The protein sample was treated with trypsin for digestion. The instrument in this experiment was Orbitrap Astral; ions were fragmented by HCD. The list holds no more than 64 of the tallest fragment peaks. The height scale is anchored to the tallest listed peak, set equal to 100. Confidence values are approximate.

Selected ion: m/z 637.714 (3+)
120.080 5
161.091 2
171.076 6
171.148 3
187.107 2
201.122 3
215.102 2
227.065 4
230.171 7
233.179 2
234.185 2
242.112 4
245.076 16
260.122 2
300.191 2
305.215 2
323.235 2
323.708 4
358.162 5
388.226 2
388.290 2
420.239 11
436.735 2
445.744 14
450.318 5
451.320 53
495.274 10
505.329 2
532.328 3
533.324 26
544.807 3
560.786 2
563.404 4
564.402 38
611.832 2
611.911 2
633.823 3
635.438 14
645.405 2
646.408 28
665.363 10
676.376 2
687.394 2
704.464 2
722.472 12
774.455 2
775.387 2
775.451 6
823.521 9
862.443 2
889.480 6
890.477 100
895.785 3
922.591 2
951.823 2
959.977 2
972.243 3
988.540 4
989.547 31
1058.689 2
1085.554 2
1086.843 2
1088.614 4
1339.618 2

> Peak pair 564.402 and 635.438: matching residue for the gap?
Gap: 71.036 | Match: alanine (A) | Residue mass: 71.037

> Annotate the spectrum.
187.107 = DV-CO internal, 201.122 = VT internal, 215.102 = DV internal, 227.065 = ED-H2O internal, 242.112 = TSA-H2O internal, 245.076 = ED internal, 260.122 = TSA internal, 300.191 = VVT internal, 305.215 = whole tag, 358.162 = LED internal, 420.239 = b1, 451.320 = y1, 505.329 = a2, 533.324 = b2, 564.402 = y2, 635.438 = y3, 646.408 = b3, 704.464 = y4-H2O, 722.472 = y4, 775.451 = b4, 823.521 = y5, 890.477 = b5, 922.591 = y6, 989.547 = b6, 1088.614 = b7

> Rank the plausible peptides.
#1 [TMTpro]-DILEDVVTSAIK[TMTpro]	confident, 99%

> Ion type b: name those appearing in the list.
b1, b2, b3, b4, b5, b6 and b7.

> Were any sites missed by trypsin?
Zero.

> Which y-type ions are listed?
y1, y2, y3, y4, y5 and y6.